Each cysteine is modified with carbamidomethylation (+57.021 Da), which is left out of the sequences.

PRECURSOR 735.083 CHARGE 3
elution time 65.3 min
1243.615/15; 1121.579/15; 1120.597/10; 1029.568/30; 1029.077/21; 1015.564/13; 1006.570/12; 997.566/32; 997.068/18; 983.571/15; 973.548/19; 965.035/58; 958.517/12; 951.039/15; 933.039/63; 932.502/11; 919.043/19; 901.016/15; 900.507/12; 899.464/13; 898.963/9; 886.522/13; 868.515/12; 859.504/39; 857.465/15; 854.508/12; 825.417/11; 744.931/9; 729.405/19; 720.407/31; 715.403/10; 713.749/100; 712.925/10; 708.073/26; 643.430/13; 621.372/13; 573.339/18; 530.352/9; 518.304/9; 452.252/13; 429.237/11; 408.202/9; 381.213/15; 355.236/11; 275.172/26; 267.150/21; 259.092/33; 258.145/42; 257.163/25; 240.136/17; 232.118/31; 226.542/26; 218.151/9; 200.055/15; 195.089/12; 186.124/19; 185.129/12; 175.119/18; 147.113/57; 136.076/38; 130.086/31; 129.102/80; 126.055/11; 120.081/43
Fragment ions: 120.081 (imm(F)), 129.102 (y1-H2O), 130.086 (y1-NH3), 147.113 (y1), 257.163 (b4-NH3²⁺), 258.145 (y2-NH3), 275.172 (y2), 530.352 (b4), 643.430 (b5), 713.749 (p-CH4SO³⁺), 715.403 (y6), 729.405 (p-NH3³⁺), 744.931 (b13²⁺), 859.504 (b7), 900.507 (b16²⁺), 901.016 (b16²⁺+i), 958.517 (y17-H2O²⁺), 965.035 (b17²⁺), 973.548 (b9), 1015.564 (y18-NH3²⁺), 1029.077 (b18²⁺), 1120.597 (b10)
Call: RLIFITDGGM[Oxidation]VIRPTLEQK - 0.99
Molecular formula: C98H167N27O28S | Monoisotopic mass: 2202.2195 Da | Explained intensity: 47% | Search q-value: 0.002 | From protein: Phosphotransacetylase (Ferpe_2063, H9UF16) | Neutral mass: 2202.227 Da | Specificity: one end was not made by the enzyme

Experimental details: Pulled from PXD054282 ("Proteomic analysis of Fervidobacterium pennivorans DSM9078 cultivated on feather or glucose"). The specimen is from Fervidobacterium pennivorans DSM 9078. Proteins were extracted by bead-beating, briefly run into SDS-PAGE as a single band, alkylated and digested with trypsin. Peptides were analysed on an Orbitrap Exploris 480 in data-dependent mode and quantified by spectral counting. Sample details: strain: DSM 9078; genome: CP003260. Enzyme used for proteolysis: trypsin. Instrument of acquisition: Orbitrap Exploris 480.